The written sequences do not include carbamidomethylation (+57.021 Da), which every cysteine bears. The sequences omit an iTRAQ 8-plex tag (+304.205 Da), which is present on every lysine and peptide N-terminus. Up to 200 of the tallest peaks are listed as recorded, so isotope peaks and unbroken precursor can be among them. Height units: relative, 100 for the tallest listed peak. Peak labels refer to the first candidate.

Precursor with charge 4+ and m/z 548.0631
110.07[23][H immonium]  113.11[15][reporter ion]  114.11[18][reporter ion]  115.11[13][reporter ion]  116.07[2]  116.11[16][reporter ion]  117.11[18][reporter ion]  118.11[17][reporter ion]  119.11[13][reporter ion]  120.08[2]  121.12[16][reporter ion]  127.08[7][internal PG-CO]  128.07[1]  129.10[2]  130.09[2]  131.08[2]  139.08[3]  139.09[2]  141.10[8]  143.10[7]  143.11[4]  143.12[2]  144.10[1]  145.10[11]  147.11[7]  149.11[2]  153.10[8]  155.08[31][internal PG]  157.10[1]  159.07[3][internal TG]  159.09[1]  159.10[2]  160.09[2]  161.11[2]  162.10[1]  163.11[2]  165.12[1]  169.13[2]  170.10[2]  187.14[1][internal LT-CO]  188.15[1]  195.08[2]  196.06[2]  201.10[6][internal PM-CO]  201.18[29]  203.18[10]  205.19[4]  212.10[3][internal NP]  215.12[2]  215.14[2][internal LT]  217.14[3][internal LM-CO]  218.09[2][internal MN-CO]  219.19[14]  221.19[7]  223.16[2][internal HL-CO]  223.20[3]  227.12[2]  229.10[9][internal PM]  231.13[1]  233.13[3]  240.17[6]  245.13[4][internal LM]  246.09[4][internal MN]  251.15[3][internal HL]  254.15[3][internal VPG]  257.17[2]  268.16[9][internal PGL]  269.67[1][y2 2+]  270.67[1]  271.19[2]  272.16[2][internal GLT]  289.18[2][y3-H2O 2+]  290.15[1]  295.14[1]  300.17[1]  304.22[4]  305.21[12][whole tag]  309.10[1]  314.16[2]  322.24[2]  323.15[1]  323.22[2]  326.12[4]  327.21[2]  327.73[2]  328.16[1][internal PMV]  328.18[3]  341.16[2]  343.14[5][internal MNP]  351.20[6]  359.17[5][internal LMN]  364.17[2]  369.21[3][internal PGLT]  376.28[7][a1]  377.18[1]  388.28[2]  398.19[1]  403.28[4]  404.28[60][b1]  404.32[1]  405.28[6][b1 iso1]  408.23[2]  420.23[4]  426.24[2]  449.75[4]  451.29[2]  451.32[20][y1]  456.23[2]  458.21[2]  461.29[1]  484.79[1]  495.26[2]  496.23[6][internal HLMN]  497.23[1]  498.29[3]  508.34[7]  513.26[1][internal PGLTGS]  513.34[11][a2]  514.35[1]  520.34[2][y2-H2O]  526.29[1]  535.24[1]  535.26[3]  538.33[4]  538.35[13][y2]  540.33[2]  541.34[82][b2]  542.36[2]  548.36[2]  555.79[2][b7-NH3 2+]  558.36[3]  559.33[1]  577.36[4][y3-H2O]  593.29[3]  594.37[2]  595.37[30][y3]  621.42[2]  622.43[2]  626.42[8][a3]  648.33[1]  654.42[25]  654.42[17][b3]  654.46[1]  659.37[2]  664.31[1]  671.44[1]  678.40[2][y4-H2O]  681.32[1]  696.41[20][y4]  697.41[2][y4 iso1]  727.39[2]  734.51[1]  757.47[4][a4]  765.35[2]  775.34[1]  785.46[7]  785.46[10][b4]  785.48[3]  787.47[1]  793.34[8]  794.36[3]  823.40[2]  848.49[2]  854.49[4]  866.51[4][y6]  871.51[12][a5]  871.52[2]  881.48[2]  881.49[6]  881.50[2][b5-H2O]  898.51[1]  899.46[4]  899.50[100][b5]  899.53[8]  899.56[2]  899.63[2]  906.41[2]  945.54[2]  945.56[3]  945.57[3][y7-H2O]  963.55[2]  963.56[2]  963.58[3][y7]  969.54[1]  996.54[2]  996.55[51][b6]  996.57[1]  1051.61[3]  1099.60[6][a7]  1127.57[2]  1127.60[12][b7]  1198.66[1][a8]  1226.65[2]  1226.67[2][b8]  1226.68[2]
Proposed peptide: VHLMNPMVPGLTGSK
Probability correct: 99%
Also possible: -
Error: -4.1 ppm
Cleavages seen: 13 of 14
Taxon: Mus musculus
Stretches of unproven order: G10-L11

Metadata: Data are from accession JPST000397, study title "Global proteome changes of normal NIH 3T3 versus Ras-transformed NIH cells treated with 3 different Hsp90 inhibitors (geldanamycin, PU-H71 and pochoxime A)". Sample organism: Mus musculus. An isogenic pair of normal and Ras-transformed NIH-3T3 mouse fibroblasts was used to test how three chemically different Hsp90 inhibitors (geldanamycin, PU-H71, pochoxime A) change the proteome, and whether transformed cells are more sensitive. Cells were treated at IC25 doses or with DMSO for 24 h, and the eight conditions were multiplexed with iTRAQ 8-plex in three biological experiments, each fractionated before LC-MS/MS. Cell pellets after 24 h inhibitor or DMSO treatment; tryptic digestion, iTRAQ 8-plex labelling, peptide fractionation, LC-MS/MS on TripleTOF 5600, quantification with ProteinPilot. Conditions of this sample: material: cultured fibroblast cells; time: 24 h treatment; medium: DMEM with 10% fetal bovine serum; mixed in run: normal NIH-3T3 and Ras-transformed NIH-3T3 cells treated with vehicle (DMSO), geldanamycin, PU-H71 or pochoxime A. Proteins were proteolysed with trypsin. MS used: TripleTOF 5600.